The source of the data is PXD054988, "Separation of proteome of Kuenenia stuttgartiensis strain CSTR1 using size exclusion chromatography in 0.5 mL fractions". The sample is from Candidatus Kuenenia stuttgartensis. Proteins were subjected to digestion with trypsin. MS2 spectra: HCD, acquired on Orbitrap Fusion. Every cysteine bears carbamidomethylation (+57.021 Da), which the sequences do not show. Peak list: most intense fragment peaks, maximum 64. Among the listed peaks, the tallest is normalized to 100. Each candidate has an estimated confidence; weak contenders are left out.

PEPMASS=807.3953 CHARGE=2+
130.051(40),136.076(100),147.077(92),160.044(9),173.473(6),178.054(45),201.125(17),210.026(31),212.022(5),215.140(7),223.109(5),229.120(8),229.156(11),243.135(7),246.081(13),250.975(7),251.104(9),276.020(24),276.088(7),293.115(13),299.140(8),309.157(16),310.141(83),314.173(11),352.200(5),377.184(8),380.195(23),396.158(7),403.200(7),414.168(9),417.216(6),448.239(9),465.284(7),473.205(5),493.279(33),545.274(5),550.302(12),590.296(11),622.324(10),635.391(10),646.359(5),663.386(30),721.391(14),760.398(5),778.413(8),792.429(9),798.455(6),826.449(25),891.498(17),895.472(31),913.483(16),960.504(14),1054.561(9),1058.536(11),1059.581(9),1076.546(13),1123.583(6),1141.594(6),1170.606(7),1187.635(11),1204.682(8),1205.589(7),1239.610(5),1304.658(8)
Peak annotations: 147.077 y1 | 310.141 y2 | 473.205 y3 | 229.120 b2 | 721.391 b7 | 778.413 b8 | 891.498 b9 | 1054.561 b10 | 1141.594 b11 | 1304.658 b12 | 130.051 y1-NH3 | 293.115 y2-NH3 | 590.296 b6-H2O | 760.398 b8-H2O | 1123.583 b11-H2O | 201.125 a2 | 223.109 YS-CO internal | 251.104 YS internal | 309.157 PPN internal | 380.195 PPNA internal | 396.158 YSY-H2O internal | 414.168 YSY internal | 493.279 PPNAL internal | 550.302 PPNALG internal | 136.076 Y immonium
Candidates, best first:
1) EVPPNALGLYSYYQ | 99%
Modifications: none; Molecular formula: C76H108N16O23; Precursor mass error: -0.8 ppm; Backbone bonds with an ion: 8 of 13; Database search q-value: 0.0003; Taxon: Kuenenia stuttgartiensis; Neutral mass: 1612.776 Da; Termini: one end was not made by the enzyme; Residues whose order the peaks leave open: E1-V2, P3-L7